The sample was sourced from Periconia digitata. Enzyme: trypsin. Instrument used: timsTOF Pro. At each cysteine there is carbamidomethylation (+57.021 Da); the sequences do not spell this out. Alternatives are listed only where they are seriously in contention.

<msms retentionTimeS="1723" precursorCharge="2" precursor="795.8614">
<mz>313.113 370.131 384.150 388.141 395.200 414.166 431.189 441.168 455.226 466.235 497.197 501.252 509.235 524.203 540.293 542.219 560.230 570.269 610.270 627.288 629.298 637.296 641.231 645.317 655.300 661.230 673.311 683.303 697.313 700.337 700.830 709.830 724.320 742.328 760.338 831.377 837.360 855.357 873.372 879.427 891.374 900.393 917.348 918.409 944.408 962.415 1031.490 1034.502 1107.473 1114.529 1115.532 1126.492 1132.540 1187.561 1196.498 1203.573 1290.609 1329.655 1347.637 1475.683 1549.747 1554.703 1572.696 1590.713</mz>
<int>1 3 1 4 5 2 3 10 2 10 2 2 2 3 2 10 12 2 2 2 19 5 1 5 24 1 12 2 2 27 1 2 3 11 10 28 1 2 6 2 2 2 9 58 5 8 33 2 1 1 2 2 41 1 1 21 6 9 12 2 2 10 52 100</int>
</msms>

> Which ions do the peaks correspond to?
ion	m/z
y3	395.200
y4	466.235
y5	629.298
y6	700.337
y7	831.377
y8	918.409
y9	1031.490
y10	1132.540
y11	1203.573
y12	1290.609
y13	1347.637
y14(2+)	709.830
y15	1475.683
b5	388.141
b7	560.230
b8	673.311
b9	760.338
b10	891.374
b11	962.415
b13	1196.498
y6-17	683.303
y8-18	900.393
y10-18	1114.529
y12-17(2+)	637.296
y14-18(2+)	700.830
b5-18	370.131
b6-18	441.168
b7-18	542.219
b8-18	655.300
b9-18	742.328
b10-18	873.372
b11-18	944.408
b12-18	1107.473
a8	645.317
prec	1590.713
y10-18 isotope	1115.532

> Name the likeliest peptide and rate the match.
#1 DGAGSATLSMAYAGYR	confident

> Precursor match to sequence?
-3.9 ppm, based on a calculated m/z of 795.8645.